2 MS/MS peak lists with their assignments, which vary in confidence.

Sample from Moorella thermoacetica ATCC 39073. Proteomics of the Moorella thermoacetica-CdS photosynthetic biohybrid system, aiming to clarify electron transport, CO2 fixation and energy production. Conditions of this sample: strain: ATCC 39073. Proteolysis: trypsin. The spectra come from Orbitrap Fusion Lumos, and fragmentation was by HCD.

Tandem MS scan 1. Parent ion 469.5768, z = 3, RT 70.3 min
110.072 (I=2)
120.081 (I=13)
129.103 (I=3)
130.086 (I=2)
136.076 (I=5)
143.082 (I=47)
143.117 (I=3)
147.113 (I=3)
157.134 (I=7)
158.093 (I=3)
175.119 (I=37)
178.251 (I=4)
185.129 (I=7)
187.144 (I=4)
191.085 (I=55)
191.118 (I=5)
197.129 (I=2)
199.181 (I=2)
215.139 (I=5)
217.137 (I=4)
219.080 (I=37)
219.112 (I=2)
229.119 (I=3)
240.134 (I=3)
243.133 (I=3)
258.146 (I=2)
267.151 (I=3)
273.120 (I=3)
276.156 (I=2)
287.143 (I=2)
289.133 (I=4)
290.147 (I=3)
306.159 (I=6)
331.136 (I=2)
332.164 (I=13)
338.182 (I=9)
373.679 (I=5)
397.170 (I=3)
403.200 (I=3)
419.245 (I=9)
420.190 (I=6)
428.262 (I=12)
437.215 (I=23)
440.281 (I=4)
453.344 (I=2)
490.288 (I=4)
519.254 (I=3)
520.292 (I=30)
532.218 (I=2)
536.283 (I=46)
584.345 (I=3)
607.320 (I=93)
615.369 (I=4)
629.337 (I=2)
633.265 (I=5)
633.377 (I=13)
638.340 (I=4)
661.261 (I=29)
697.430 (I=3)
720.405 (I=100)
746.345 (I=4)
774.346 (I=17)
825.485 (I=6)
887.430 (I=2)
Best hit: MDREEILTLMR (50%); MDREELLTLMR (50%)
Identified fragments (best match):
m/z 158.09: y1-NH3+
m/z 175.12: y1+
m/z 219.08: a2+
m/z 289.13: y2-NH3+
m/z 306.16: y2+
m/z 331.14: b5++
m/z 419.25: y3+
m/z 520.29: y4+
m/z 532.22: b4+
m/z 615.37: y5-H2O+
m/z 629.34: y10-H2O++
m/z 633.27: a5+
m/z 633.38: y5+
m/z 638.34: y10++
m/z 661.26: b5+
m/z 774.35: b6+
m/z 887.43: b7+
Probably co-isolated: SMLAVFDR (2+), giving y2+ 290.15, b3+ 332.16, b4+ 403.20, y3+ 437.22, y4+ 536.28, y5+ 607.32, y6+ 720.41

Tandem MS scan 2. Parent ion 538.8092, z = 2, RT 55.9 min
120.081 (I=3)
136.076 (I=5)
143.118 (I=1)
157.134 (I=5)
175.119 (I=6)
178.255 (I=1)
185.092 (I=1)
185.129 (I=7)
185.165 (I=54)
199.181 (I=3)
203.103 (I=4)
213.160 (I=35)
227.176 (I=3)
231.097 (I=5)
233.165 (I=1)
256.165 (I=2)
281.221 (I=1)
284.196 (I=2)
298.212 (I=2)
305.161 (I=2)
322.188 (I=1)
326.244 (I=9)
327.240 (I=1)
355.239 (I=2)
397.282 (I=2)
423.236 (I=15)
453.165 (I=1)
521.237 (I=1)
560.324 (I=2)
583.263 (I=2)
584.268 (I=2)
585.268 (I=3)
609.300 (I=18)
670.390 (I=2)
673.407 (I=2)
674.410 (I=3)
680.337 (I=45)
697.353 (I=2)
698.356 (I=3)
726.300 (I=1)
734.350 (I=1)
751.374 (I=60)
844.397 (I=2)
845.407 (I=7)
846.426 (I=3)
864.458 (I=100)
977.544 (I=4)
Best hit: VILAAADTFR (65%); VLLAAADTFR (35%)
Identified fragments (best match):
m/z 120.08: imm(F)
m/z 157.13: internal LA-CO
m/z 175.12: y1+
m/z 185.13: internal LA
m/z 185.17: a2+
m/z 199.18: internal IL-CO
m/z 213.16: b2+
m/z 227.18: internal IL
m/z 256.17: internal LAA
m/z 298.21: internal ILA
m/z 305.16: y2-NH3+
m/z 322.19: y2+
m/z 326.24: b3+
m/z 397.28: b4+
m/z 423.24: y3+
m/z 521.24: y4-NH3+
m/z 609.30: y5+
m/z 680.34: y6+
m/z 734.35: y7-NH3+
m/z 751.37: y7+
m/z 864.46: y8+
m/z 977.54: y9+